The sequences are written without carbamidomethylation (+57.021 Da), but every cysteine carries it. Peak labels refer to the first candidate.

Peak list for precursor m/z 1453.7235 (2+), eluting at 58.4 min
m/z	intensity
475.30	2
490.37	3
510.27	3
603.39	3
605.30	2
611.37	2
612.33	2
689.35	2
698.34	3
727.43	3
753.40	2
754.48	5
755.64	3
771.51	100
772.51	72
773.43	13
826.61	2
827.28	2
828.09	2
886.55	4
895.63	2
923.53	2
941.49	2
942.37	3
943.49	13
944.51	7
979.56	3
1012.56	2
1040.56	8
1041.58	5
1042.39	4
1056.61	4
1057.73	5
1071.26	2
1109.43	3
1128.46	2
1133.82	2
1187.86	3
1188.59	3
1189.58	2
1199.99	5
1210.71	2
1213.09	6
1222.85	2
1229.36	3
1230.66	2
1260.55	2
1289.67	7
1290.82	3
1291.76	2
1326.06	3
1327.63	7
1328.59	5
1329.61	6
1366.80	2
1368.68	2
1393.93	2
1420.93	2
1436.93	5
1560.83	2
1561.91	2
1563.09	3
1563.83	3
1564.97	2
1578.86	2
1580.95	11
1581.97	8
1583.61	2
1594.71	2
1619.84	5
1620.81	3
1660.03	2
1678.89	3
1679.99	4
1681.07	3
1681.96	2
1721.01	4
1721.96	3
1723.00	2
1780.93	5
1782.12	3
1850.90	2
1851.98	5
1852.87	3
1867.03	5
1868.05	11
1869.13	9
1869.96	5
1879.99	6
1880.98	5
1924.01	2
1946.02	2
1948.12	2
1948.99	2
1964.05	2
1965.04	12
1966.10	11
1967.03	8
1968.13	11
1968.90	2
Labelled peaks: [(490.37, "y4"), (603.39, "y5"), (771.51, "y7"), (886.55, "y8"), (943.49, "y9"), (1056.61, "y10"), (1678.89, "y15"), (1867.03, "y17"), (1966.10, "y18"), (510.27, "b4"), (611.37, "b5"), (698.34, "b6"), (941.49, "b8"), (1040.56, "b9"), (1327.63, "b12"), (1850.90, "b16"), (1964.05, "b17"), (754.48, "y7-NH3"), (1948.12, "y18-H2O"), (923.53, "b8-H2O"), (944.51, "y9 13C"), (1041.58, "b9 13C"), (1328.59, "b12 13C"), (1967.03, "y18 13C")]
Top candidate: AWHDTSKDVSTVQYTMIGDPALTLTR [99%]
Calculated monoisotopic mass: 2905.4280 Da
Cleavages seen: 13 of 25
Order not fixed by the main ion series: A1-D4, K7-D8, S10-T11, Q13-M16, P20-A21, T23-R26

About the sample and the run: Organism of origin: Cutibacterium granulosum DSM 20700. The digestion used trypsin. Fragmentation was carried out by CID, with Orbitrap Fusion Lumos as the instrument. Fragments were measured at unit resolution, so match them within 0.5 m/z.